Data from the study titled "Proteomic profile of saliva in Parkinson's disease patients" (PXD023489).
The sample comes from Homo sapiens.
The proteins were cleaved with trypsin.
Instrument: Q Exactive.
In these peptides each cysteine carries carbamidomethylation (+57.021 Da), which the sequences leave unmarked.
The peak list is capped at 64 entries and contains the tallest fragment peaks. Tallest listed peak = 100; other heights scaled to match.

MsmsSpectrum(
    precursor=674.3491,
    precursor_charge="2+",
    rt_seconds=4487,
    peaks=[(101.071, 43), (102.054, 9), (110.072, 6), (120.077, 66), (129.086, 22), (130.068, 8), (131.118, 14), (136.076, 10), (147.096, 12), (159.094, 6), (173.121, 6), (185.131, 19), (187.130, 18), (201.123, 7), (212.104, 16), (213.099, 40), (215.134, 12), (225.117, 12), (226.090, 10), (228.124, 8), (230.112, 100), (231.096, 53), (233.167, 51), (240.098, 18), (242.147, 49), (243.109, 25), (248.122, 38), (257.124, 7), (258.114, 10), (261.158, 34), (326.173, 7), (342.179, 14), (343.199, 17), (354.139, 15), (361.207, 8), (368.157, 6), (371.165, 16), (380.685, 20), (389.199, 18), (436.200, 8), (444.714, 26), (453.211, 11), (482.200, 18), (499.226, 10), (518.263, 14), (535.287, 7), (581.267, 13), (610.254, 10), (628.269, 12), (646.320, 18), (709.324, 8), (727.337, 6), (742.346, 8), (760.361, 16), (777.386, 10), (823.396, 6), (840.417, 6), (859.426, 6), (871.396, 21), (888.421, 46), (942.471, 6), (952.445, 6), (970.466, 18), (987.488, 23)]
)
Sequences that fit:
1. FLEQQNQVLQT (very strong)
Mods: none | Molecular formula: C59H94N16O20 | Error: +0.5 ppm | Backbone bonds with an ion: 7 of 10 | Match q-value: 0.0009 | Cleavage: one end was not made by the enzyme | Residues the ladder does not order: F1-L2, E3-Q4, Q10-T11
What each peak is: y2 at 248.122, y3 at 361.207, b2 at 261.158, b4 at 518.263, b5 at 646.320, b6 at 760.361, b7 at 888.421, b8 at 987.488, y1-H2O at 102.054, y2-H2O at 230.112, y2-NH3 at 231.096, y3-H2O at 343.199, b6-H2O at 742.346, b7-NH3 at 871.396, b8-NH3 at 970.466, a2 at 233.167, int(QN) at 243.109, int(QQ) at 257.124, int(NQV) at 342.179, int(QQN) at 371.165, int(QQNQ) at 499.226, imm(Q) at 101.071